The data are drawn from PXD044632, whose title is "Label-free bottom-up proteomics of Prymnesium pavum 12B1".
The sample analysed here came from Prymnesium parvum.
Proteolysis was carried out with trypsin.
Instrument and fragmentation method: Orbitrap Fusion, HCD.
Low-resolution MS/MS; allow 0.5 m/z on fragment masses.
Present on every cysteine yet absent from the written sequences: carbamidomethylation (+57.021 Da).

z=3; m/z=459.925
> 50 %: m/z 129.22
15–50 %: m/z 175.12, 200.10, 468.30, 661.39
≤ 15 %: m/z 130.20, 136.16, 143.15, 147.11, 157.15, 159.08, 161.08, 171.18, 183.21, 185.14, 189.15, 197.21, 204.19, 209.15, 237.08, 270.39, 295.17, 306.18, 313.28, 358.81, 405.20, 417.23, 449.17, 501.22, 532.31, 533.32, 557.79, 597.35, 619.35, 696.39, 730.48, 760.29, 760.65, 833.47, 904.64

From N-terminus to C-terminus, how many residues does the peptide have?
It has 12 residues.

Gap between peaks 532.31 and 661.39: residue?
The interval measures 129.08 and matches glutamate (E), residue mass 129.04.

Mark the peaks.
157.15 is y1-H2O or b3++; 175.12 is y1; 183.21 is b2-NH3; 200.10 is b2; 295.17 is b3-H2O; 313.28 is b3; 417.23 is y3-H2O; 449.17 is y7++; 532.31 is y4; 533.32 is y9++; 661.39 is y5; 760.29 is y6

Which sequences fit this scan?
1. AKLPAHVEPM(+15.99)IR	confident, 99%